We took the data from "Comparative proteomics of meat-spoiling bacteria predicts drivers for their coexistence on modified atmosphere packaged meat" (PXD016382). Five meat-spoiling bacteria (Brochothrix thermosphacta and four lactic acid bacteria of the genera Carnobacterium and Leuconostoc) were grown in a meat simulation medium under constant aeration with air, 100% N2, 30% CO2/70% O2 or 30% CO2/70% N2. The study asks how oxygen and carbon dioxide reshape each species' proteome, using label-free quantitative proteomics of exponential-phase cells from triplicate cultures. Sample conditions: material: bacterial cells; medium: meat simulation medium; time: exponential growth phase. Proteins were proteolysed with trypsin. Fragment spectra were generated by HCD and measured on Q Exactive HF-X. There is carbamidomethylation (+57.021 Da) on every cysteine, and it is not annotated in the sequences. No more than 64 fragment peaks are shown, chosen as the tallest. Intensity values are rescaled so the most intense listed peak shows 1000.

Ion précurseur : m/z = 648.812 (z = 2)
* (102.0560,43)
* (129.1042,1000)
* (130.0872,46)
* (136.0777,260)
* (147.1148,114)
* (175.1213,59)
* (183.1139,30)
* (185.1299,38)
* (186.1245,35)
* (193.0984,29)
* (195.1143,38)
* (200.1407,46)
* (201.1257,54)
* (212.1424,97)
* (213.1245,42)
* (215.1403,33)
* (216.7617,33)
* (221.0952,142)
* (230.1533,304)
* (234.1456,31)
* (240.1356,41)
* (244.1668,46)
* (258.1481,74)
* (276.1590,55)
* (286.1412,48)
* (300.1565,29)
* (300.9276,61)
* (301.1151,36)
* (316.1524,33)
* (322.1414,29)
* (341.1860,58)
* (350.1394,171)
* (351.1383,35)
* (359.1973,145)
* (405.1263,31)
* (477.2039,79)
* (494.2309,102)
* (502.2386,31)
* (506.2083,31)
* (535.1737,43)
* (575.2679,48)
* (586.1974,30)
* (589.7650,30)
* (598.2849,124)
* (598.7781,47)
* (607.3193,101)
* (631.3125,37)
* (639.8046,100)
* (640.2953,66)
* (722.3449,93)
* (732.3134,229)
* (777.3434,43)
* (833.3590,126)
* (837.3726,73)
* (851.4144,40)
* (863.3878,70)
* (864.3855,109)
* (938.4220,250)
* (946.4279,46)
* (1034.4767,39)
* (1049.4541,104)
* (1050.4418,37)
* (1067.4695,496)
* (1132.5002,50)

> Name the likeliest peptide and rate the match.
TKETDDIW[+31.9898]EK - 0.90

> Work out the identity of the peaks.
102.06  Imm-E
129.10  y1-H2O
130.09  y1-NH3
147.11  y1
212.14  b2-H2O
213.12  b2-NH3
230.15  b2
258.15  y2-H2O
276.16  y2
341.19  b3-H2O
359.20  b3
477.20  y3-NH3
494.23  y3
598.28  y9++
607.32  y4
639.80  parent-H2O++
640.30  parent-NH3++
722.34  y5
837.37  y6
938.42  y7
1049.45  y8-H2O
1050.44  y8-NH3
1067.47  y8
1132.50  b9-H2O

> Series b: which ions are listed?
b2 and b3.

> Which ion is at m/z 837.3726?
Ion y6 is the peak at m/z 837.3726: the last 6 residues (DDIWEK), charge 1+.

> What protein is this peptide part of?
Pyruvate dehydrogenase E1 component subunit alpha (pdhA, A0A2R8A0V9, Carnobacterium divergens), residues 285 to 294; number of other genes with the same peptide: 1.